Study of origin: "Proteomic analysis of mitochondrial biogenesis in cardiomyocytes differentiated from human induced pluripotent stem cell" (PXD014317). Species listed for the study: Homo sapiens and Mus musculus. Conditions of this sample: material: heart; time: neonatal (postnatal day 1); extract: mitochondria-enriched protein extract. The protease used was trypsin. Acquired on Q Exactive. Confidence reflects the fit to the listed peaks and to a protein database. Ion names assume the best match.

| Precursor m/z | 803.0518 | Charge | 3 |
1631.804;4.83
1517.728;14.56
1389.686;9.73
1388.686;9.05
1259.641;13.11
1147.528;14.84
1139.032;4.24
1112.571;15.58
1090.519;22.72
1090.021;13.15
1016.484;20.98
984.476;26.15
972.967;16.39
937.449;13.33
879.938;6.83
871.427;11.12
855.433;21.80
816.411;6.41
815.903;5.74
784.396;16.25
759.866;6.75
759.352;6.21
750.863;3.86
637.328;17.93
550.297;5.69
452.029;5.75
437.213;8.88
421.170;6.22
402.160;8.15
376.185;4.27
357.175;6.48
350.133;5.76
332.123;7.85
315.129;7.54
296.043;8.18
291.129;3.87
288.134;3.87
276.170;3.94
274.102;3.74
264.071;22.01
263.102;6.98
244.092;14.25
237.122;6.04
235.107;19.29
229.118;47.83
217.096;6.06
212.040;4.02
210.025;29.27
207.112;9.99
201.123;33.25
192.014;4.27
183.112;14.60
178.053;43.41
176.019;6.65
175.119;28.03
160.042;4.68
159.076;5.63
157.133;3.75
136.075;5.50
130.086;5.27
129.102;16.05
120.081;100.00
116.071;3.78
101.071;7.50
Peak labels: 175.119 is y1, 437.213 is y3, 550.297 is y4, 637.328 is y5, 784.396 is y6, 855.433 is y7, 984.476 is y8, 1112.571 is y9, 1259.641 is y10, 1388.686 is y11, 1517.728 is y12, 815.903 is y13(2+), 879.938 is y14(2+), 937.449 is y15(2+), 972.967 is y16(2+), 1016.484 is y17(2+), 1090.021 is y18(2+), 1147.528 is y19(2+), 229.118 is b2, 376.185 is b3, 871.427 is y14-NH3(2+), 201.123 is a2, 159.076 is internal SA, 207.112 is internal FS-CO, 217.096 is internal FS-H2O, 235.107 is internal FS, 244.092 is internal DQ, 263.102 is internal DF, 274.102 is internal SAD, 276.170 is internal FK, 315.129 is internal ADQ, 332.123 is internal DFS-H2O, 350.133 is internal DFS, 357.175 is internal DQI, 402.160 is internal SADQ, 421.170 is internal DFSA, 101.071 is immonium Q, 120.081 is immonium F, 816.411 is y13(2+) isotope, 1090.519 is y18(2+) isotope, 1389.686 is y11 isotope
Rank 1: IDFSADQIEEFKEAFSLFDR (confidence 99%)
Monoisotopic mass: 2406.1380 Da | Precursor mass error: -1.8 ppm | Order not fixed by the main ion series: F18-D19